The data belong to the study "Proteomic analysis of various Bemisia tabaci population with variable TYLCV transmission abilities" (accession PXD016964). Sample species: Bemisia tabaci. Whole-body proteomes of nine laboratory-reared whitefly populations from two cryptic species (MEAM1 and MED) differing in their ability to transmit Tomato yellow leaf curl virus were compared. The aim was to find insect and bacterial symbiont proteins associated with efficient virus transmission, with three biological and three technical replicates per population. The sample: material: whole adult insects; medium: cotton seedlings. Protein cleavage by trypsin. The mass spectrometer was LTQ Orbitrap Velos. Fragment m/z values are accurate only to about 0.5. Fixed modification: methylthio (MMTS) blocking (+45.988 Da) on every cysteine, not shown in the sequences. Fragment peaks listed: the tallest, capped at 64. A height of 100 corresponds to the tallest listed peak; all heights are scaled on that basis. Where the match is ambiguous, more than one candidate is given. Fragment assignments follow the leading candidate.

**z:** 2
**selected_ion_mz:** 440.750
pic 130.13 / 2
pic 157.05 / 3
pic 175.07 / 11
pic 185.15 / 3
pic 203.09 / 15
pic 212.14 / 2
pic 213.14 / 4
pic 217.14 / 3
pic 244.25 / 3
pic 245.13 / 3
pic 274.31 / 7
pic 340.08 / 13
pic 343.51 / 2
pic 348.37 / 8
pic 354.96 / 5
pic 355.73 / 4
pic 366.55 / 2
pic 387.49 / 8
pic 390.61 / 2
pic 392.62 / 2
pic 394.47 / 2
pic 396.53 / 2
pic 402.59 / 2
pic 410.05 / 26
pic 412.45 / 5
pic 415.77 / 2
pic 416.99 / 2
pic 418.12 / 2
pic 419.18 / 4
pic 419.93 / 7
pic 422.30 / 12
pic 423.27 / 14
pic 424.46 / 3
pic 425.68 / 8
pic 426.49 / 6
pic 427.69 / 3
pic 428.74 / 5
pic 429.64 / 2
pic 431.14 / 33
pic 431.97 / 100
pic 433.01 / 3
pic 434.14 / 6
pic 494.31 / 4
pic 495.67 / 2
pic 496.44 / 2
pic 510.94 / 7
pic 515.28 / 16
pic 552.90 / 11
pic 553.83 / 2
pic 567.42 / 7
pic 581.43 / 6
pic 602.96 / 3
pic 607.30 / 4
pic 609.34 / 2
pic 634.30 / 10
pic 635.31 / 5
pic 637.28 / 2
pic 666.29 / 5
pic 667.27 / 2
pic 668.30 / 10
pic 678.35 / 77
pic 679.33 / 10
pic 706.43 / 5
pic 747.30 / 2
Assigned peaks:
* 274.31 = y2
* 515.28 = y4
* 678.35 = y5
* 203.09 = b2
* 494.31 = b4
* 607.30 = b5
* 706.43 = b6
* 157.05 = y1-H2O
* 185.15 = b2-H2O
* 175.07 = y1 or a2
* 431.97 = p-H2O++
* 679.33 = y5 M+1
Top hit: TTYQLVR, probability 0.99
Modifications: none
Chemical formula: C39H65N11O12
Calculated monoisotopic mass: 879.4814 Da
Backbone bonds with an ion: 5 of 6
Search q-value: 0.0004
Taxon: Bemisia tabaci
Measured neutral mass: 879.485 Da
Stretches of unproven order: none